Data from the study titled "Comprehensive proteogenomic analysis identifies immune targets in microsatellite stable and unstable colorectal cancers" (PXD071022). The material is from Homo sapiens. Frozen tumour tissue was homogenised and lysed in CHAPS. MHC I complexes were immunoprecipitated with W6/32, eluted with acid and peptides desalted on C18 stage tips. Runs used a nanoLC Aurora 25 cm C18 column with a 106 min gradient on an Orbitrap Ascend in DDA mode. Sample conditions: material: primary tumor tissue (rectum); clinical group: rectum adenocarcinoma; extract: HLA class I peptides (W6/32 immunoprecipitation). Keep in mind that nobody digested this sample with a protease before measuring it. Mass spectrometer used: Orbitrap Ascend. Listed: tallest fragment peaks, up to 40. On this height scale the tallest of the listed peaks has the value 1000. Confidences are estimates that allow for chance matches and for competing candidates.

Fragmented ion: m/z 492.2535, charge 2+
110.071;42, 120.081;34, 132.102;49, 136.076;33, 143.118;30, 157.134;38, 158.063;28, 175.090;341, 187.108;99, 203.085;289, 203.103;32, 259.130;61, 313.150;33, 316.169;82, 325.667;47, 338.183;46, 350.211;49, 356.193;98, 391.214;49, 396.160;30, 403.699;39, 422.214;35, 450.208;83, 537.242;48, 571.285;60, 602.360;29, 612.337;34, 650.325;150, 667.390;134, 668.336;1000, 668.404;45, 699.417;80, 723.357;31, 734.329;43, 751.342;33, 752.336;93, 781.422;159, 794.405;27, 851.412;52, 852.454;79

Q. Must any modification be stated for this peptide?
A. None to report.

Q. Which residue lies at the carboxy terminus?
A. Leucine or isoleucine, L/I.

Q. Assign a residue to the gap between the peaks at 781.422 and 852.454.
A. The spacing comes out at 71.032. That corresponds to alanine (A), residue mass 71.037.

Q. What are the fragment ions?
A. 132.102 y(1), 356.193 y(3), 571.285 y(5), 668.336 y(6), 781.422 y(7), 391.214 y(7) 2+, 852.454 y(8), 203.085 b(2), 316.169 b(3), 338.183 y(3)-H2O, 650.325 y(6)-H2O, 325.667 y(6)-H2O 2+, 175.090 a(2), 313.150 int(PSQ), 450.208 int(PSQH), 537.242 int(PSQHS), 110.071 imm(H)

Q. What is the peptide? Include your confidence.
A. MALPSQHSL
How sure: firm, 99%
Competing matches: nothing close

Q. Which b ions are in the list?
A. b2 and b3.

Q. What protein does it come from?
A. Cyclic AMP-responsive element-binding protein 3-like protein 2 (CREB3L2, Q70SY1), residues 407 to 415.

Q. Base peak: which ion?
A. The annotation at m/z 668.336 is y(6), which stands for the last 6 residues (PSQHSL), charge 1+.

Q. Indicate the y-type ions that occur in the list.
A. y1, y3, y5, y6, y7 and y8.